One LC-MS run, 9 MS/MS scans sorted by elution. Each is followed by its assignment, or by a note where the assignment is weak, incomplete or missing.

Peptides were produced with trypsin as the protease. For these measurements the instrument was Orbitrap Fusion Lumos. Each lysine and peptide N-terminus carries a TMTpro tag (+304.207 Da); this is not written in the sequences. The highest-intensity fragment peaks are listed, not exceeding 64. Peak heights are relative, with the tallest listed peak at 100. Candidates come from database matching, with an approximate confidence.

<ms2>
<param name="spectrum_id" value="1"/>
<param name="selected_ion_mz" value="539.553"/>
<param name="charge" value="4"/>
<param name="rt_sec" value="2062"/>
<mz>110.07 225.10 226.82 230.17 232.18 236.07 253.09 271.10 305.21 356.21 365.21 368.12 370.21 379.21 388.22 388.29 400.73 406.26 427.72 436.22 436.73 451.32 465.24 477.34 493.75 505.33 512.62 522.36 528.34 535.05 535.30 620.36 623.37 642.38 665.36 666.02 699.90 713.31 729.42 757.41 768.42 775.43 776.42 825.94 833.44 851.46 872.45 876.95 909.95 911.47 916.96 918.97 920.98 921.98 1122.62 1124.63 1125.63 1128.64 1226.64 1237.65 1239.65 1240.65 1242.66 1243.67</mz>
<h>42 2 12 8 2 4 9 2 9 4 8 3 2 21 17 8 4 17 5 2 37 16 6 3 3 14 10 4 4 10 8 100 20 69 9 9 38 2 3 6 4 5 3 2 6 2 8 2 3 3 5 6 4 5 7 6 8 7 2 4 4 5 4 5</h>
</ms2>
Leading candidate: TVDHN[Deamidated]GGNKGDK (high)
Assignments: 110.07 imm(H), 225.10 internal DH-CO, 253.09 internal DH, 305.21 intact tag, 368.12 internal DHN[Deamidated], 370.21 b4-H2O 2+, 379.21 b4 2+, 406.26 b1, 427.72 b5-H2O 2+, 436.73 b5 2+, 451.32 y1, 465.24 b6 2+, 477.34 a2, 493.75 b7 2+, 505.33 b2, 512.62 y9 3+, 528.34 y4 2+, 535.05 p-H2O 4+, 535.30 p-NH3 4+, 620.36 b3, 623.37 y3, 642.38 y7 2+, 699.90 y8 2+, 729.42 a4, 757.41 b4, 768.42 y9 2+, 825.94 y10 2+, 872.45 b5

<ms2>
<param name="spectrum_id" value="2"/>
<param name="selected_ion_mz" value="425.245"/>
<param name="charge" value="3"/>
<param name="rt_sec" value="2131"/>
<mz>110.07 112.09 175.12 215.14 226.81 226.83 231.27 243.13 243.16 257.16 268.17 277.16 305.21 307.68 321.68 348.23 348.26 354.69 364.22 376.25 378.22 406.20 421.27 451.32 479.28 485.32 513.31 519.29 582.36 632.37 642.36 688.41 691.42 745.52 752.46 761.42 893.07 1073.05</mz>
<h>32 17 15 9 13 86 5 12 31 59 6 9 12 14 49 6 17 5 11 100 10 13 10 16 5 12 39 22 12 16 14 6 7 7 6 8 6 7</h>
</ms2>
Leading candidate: AHEIGVSTR (fairly high)
Assignments: 110.07 imm(H), 112.09 imm(R-NH3), 175.12 y1, 215.14 internal EI-CO, 243.13 internal EI, 257.16 b2 2+, 305.21 intact tag, 307.68 y6-H2O 2+, 321.68 b3 2+, 348.26 a1, 376.25 b1, 378.22 b4 2+, 485.32 a2, 513.31 b2, 519.29 y5, 632.37 y6, 642.36 b3, 761.42 y7

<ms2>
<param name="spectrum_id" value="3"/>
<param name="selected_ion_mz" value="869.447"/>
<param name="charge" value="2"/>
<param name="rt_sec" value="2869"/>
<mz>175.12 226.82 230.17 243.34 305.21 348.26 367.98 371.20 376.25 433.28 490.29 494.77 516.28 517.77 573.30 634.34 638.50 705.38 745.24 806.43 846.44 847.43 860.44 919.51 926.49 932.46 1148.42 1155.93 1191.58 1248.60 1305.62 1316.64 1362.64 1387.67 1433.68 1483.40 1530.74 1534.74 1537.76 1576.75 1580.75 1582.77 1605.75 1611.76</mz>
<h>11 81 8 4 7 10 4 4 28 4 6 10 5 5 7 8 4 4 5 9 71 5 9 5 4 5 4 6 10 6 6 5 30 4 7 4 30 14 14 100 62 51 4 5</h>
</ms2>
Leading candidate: AGGGSATLS[Formyl]MGQAAAR (fairly high)
Assignments: 175.12 y1, 305.21 intact tag, 348.26 a1, 371.20 y4-NH3, 376.25 b1, 433.28 b2, 490.29 b3, 516.28 y5, 573.30 y6, 634.34 b5, 705.38 b6, 806.43 b7, 860.44 p-H2O 2+, 919.51 b8, 932.46 y9, 1191.58 y12, 1248.60 y13, 1305.62 y14, 1362.64 y15

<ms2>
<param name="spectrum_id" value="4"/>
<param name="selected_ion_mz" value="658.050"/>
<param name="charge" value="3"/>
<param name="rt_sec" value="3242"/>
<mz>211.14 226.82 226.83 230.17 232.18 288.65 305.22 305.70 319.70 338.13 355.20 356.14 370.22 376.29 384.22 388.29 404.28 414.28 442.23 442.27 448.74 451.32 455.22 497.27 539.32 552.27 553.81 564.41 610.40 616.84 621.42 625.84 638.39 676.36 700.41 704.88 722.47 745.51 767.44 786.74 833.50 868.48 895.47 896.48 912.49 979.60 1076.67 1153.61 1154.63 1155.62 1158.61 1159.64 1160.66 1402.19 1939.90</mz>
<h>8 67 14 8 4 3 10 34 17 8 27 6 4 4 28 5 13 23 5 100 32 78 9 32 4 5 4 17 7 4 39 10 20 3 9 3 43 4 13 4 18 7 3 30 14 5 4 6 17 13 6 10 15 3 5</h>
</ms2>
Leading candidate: no confident match

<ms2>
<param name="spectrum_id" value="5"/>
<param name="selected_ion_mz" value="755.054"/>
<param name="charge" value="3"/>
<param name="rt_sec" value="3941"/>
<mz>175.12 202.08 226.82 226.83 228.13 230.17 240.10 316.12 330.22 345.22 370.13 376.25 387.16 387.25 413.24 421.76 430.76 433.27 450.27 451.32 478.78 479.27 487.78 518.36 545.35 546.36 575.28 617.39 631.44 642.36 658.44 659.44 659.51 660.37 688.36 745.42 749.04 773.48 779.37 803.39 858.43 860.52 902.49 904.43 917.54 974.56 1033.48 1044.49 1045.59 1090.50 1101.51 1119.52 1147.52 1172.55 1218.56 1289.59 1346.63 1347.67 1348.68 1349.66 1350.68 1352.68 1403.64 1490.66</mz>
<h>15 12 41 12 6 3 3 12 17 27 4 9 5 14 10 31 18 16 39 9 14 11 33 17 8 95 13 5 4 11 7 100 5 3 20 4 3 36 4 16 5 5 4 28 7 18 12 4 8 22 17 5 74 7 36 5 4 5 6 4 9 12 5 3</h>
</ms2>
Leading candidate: AGLINSGGAAGGETDLS[Formyl]DAVR (fairly high)
Assignments: 175.12 y1, 202.08 internal NS, 228.13 internal IN, 316.12 internal NSGG, 345.22 y3, 376.25 b1, 433.27 b2, 518.36 a3, 546.36 b3, 575.28 y5, 631.44 a4, 659.44 b4, 688.36 y6, 749.04 p-H2O 3+, 773.48 b5, 803.39 y7, 860.52 b6, 904.43 y8, 917.54 b7, 974.56 b8, 1033.48 y9, 1045.59 b9, 1090.50 y10, 1147.52 y11, 1218.56 y12, 1289.59 y13, 1346.63 y14, 1403.64 y15, 1490.66 y16

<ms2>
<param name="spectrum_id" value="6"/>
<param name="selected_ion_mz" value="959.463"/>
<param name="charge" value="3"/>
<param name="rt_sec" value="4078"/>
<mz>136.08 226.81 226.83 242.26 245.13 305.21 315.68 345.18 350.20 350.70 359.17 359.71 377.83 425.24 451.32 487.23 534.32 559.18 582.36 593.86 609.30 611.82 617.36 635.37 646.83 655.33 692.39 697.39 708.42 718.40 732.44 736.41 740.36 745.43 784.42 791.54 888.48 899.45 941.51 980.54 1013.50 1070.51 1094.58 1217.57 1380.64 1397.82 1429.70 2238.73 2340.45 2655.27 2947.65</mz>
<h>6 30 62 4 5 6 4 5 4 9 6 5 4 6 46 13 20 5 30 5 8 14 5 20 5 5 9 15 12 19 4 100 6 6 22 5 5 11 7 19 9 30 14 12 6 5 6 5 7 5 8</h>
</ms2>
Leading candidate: TQTTPFNQSGEYFGNDSDMK as its M+1 isotope (high)
Assignments: 136.08 imm(Y), 245.13 internal PF, 305.21 intact tag, 359.17 internal PFN, 451.32 y1, 487.23 internal PFNQ, 534.32 b2, 582.36 y2, 609.30 y8 2+, 617.36 b3-H2O, 635.37 b3, 697.39 y3, 708.42 a4, 718.40 b4-H2O, 736.41 b4, 784.42 y4, 899.45 y5, 980.54 b6, 1013.50 y6, 1070.51 y7, 1094.58 b7, 1217.57 y8, 1380.64 y9

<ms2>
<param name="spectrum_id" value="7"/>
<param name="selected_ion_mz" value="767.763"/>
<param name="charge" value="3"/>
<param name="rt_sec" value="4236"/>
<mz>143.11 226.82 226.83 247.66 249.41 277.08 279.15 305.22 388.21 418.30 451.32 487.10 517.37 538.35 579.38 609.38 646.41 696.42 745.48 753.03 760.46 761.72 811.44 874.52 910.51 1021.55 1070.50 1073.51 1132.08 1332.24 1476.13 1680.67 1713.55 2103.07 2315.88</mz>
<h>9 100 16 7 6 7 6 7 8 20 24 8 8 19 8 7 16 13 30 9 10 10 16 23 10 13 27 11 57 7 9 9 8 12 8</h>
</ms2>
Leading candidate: IVEVEM[Oxidation]IQQVDSASK as its M+1 isotope (high)
Assignments: 305.22 intact tag, 418.30 b1, 451.32 y1, 517.37 b2, 538.35 y2, 609.38 y3, 646.41 b3, 696.42 y4, 745.48 b4, 811.44 y5, 874.52 b5, 910.51 y6, 1021.55 b6

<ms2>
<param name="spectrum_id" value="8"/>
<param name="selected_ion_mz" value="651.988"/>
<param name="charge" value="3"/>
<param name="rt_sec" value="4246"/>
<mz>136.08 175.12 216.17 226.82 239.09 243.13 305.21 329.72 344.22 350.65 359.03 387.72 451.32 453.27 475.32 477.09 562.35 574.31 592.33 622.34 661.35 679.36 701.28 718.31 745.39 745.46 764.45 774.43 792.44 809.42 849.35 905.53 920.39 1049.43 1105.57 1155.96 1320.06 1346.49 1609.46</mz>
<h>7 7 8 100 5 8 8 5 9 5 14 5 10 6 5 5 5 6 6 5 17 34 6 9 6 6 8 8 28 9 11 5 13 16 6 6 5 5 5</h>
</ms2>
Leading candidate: EGTSIIEAMQQS[Formyl]GDR (fairly high)
Assignments: 175.12 y1, 305.21 intact tag, 350.65 y6-H2O 2+, 574.31 b3-H2O, 592.33 b3, 661.35 b4-H2O, 679.36 b4, 701.28 y6-NH3, 718.31 y6, 764.45 a5, 774.43 b5-H2O, 792.44 b5, 849.35 y7, 905.53 b6, 920.39 y8, 1049.43 y9

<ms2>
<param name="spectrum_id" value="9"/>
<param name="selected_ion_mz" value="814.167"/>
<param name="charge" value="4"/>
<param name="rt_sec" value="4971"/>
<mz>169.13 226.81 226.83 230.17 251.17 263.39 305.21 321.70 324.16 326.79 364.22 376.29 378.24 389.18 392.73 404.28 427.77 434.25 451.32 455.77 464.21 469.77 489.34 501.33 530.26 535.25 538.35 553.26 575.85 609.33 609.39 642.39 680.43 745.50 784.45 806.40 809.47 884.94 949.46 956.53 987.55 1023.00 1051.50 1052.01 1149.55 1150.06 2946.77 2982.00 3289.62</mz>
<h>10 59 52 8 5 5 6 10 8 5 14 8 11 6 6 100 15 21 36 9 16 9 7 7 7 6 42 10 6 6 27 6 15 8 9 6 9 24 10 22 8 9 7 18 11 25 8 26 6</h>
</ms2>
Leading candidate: VPPEGTAPVGFEPYQYATDVEAASK plus a sodium ion in place of a proton (+21.982 Da), site not determined (fairly high)
Assignments: 305.21 intact tag, 324.16 internal PPE, 376.29 a1, 389.18 internal PYQ, 404.28 b1, 451.32 y1, 464.21 internal QYAT, 501.33 b2, 530.26 internal PVGFE, 538.35 y2, 553.26 internal PPEGTA, 609.39 y3, 680.43 y4, 784.45 b5, 809.47 y5, 884.94 y13 2+, 949.46 y14 2+, 956.53 b7, 1023.00 y15 2+, 1051.50 y16 2+, 1149.55 y18 2+, 1150.06 y18 2+ 13C